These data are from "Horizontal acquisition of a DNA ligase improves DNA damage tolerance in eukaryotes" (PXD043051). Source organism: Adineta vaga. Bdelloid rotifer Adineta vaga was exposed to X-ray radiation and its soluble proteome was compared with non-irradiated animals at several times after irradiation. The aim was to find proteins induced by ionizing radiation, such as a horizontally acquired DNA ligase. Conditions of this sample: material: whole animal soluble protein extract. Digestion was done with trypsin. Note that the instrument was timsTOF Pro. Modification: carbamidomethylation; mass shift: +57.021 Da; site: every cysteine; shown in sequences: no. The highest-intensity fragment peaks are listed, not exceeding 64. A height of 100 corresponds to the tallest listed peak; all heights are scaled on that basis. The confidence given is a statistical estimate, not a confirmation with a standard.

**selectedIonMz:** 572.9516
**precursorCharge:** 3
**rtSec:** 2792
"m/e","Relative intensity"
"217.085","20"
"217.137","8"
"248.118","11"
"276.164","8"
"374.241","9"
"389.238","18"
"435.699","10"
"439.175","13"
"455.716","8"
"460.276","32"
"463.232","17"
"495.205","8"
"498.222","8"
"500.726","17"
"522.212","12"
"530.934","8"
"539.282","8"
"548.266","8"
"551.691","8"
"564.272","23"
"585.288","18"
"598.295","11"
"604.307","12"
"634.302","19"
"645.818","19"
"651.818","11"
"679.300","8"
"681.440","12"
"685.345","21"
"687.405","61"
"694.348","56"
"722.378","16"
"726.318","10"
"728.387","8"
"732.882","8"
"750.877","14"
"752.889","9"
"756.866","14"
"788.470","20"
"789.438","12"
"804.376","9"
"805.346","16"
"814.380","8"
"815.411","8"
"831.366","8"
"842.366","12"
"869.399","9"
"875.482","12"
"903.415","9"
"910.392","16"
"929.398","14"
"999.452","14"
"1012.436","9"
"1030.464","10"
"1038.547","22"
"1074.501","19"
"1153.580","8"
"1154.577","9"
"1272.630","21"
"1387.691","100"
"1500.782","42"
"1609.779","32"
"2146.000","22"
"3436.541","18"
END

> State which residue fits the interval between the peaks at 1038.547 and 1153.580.
They sit 115.033 apart, and that matches aspartate (D) (residue mass 115.027).

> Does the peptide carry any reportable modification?
No.

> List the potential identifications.
SELPHDYSTLNALEK (confident)

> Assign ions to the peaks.
217.085 (b2), 389.238 (y3), 460.276 (y4), 463.232 (y12^3+), 564.272 (b5), 645.818 (y11^2+), 679.300 (b6), 685.345 (y12-H2O^2+), 687.405 (y6), 694.348 (y12^2+), 750.877 (y13^2+), 815.411 (y14^2+), 842.366 (b7), 875.482 (y8), 929.398 (b8), 1012.436 (b9-H2O), 1030.464 (b9), 1038.547 (y9), 1153.580 (y10), 1154.577 (y10 isotope), 1272.630 (y11-H2O), 1387.691 (y12), 1500.782 (y13)